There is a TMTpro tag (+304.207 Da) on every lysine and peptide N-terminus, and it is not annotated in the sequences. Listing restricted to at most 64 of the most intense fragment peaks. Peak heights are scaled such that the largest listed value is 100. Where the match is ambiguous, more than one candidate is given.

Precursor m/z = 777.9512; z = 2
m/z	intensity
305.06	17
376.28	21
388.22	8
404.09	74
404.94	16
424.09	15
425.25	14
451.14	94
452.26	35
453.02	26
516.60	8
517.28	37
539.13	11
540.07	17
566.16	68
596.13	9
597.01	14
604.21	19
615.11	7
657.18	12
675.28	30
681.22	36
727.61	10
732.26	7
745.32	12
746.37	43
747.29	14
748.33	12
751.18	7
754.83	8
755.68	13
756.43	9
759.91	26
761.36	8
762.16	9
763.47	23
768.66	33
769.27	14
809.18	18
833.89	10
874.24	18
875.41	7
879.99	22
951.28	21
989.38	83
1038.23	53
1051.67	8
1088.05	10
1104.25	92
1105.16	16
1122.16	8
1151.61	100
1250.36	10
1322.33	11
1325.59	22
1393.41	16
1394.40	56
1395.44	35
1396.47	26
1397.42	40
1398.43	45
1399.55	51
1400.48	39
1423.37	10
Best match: VISAAQDDK (99%)
Monoisotopic mass: 1553.8910 Da
Precursor mass error: -2.0 ppm
Share of listed intensity explained: 49%
Measured neutral mass: 1553.888 Da
Cleavage: one end was not made by the enzyme
Order taken from the database: none
Annotated peaks: [(404.09, "b1+"), (404.94, "b1+ iso1"), (451.14, "y1+"), (452.26, "y1+ iso1"), (517.28, "b2+"), (566.16, "y2+"), (604.21, "b3+"), (657.18, "b4-H2O+"), (675.28, "b4+"), (681.22, "y3+"), (746.37, "b5+"), (747.29, "b5+ iso1"), (768.66, "prec-H2O++"), (809.18, "y4+"), (874.24, "b6+"), (875.41, "b6+ iso1"), (951.28, "y6+"), (989.38, "b7+"), (1038.23, "y7+"), (1151.61, "y8+")]

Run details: Taxon: Bacillus phage SPO1. Conditions of this sample: material: phage-infected cell lysate; extract: soluble protein after heat treatment (PISA); multiplexed conditions: buffer control, 3′3′-cGAMP 200 µM, 3′3′-cGG 200 µM; heat gradient 48–58 °C. The sample was digested using trypsin. The fragmentation method was CID, and the measurements were made on Orbitrap Eclipse. MS2 resolution: low (0.5 m/z tolerance).